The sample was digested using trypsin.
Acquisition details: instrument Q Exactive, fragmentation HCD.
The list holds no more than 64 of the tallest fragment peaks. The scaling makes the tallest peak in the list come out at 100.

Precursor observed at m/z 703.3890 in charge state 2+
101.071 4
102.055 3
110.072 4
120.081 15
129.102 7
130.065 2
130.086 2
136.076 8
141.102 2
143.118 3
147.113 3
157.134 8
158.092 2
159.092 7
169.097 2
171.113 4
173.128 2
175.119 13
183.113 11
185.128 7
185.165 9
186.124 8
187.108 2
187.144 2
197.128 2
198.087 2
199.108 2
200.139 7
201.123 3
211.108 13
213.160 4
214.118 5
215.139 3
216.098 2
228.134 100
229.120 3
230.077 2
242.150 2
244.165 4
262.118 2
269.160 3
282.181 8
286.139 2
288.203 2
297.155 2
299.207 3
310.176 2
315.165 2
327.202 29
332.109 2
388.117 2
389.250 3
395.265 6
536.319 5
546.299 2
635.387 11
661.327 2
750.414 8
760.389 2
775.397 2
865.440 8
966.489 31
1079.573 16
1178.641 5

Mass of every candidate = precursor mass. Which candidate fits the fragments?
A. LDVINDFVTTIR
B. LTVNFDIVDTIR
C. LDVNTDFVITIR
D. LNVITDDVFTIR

Best fit: D

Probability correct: 0.99
Assignments:
175.119,y1
288.203,y2
389.250,y3
536.319,y4
635.387,y5
750.414,y6
865.440,y7
966.489,y8
1079.573,y9
1178.641,y10
228.134,b2
327.202,b3
158.092,y1-NH3
211.108,b2-NH3
310.176,b3-NH3
200.139,a2
299.207,a3
185.165,int VI-CO
186.124,int NV-CO
187.144,int IT-CO
197.128,int IT-H2O
213.160,int VI
214.118,int NV
215.139,int IT
332.109,int TDD
120.081,immonium F